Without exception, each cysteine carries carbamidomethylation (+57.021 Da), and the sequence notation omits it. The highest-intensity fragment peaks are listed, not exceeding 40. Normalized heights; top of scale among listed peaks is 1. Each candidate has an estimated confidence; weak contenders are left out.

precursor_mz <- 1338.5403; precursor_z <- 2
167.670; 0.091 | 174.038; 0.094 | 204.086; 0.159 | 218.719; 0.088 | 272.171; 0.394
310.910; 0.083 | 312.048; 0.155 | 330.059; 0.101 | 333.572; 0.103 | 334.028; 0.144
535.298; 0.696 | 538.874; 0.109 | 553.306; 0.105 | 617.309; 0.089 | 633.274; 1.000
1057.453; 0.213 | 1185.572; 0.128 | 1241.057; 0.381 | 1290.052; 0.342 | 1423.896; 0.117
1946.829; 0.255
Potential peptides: unidentified
Precursor neutral mass: 2675.066 Da

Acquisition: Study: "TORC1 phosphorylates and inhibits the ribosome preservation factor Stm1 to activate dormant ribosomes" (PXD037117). Organisms in this study: Saccharomyces cerevisiae and Homo sapiens. Recorded for this sample: extract: phosphopeptides (Fe(III)-IMAC enrichment). Measured on Orbitrap Fusion Lumos.